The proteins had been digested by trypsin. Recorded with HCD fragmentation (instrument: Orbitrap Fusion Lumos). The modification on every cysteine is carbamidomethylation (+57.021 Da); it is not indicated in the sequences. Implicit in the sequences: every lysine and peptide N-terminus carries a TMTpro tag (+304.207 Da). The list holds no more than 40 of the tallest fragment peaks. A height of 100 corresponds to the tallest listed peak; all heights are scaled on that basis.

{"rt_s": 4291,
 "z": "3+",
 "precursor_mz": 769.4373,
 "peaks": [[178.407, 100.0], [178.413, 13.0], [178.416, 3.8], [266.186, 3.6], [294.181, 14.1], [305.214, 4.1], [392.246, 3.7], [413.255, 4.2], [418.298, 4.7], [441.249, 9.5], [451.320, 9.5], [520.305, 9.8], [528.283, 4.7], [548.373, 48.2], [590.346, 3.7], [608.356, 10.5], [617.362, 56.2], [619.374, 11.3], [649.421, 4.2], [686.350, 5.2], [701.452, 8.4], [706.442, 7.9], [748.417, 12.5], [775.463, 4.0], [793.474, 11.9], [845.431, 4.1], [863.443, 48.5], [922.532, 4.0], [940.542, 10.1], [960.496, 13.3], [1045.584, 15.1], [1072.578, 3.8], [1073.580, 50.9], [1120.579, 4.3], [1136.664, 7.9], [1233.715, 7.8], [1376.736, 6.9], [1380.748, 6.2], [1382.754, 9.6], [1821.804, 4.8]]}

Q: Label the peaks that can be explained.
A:
ion	m/z
y1 +K	451.320
y2 +P	548.373
y3 +T	649.421
y4 +G	706.442
y5 +S	793.474
y6 +F	940.542
y8 +PV	1136.664
y9 +P	1233.715
y9(2+)	617.362
b1 +S	392.246
b2 +Q	520.305
b3 +V	619.374
b4 +E	748.417
b5 +D	863.443
b6 +P	960.496
b7 +L	1073.580
y5-18	775.463
y6-18	922.532
y9-18(2+)	608.356
b5-18	845.431
a7	1045.584
internal PPV	294.181
internal PPVF	441.249
internal PPVFS	528.283
intact tag	305.214

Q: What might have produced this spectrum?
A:
  SQVEDPLPPVFSGTPK, confident, 99%

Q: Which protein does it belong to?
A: Mitogen-activated protein kinase 7 (MAPK7, Q13164), residues 720 to 735.